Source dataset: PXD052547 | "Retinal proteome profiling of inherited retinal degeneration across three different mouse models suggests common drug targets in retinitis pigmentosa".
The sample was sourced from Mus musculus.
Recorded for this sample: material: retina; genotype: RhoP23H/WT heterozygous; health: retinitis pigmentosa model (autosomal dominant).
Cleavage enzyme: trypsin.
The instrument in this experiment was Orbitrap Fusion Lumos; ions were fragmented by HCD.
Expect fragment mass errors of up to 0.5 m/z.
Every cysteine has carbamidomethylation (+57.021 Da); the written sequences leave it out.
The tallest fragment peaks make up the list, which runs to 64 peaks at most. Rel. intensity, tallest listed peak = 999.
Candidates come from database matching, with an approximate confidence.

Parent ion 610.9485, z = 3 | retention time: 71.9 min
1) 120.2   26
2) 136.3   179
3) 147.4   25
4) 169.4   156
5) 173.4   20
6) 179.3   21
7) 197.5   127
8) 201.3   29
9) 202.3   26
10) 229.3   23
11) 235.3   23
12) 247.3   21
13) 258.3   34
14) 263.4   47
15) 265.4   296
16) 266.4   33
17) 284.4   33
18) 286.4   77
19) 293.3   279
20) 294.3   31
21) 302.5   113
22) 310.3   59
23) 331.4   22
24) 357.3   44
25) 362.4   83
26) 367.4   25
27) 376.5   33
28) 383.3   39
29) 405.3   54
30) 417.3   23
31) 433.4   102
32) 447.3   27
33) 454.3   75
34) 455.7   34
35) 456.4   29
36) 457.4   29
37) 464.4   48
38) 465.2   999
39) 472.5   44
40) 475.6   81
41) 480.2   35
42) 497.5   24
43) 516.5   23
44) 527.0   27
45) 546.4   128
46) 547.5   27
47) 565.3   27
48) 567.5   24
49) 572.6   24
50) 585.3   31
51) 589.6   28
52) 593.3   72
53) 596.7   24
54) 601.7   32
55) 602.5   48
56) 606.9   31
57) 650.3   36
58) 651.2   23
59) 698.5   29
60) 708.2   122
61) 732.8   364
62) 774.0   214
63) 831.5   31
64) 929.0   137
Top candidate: DGIMDSCAPWLLGMHK, 99%
Precursor error: -1.4 ppm | Share of listed intensity explained: 31% | Backbone bonds with an ion: 6 of 15 | Protein's organism: Mus musculus | Precursor neutral mass: 1829.824 Da | Order taken from the database: D1-M4, A8-W10, L12-K16
Peak labels: 293.3 y5++; 465.2 b9-H2O++; 527.0 y9++; 585.3 y5; 606.9 y10++; 650.3 y11++; 698.5 y6; 708.2 y12++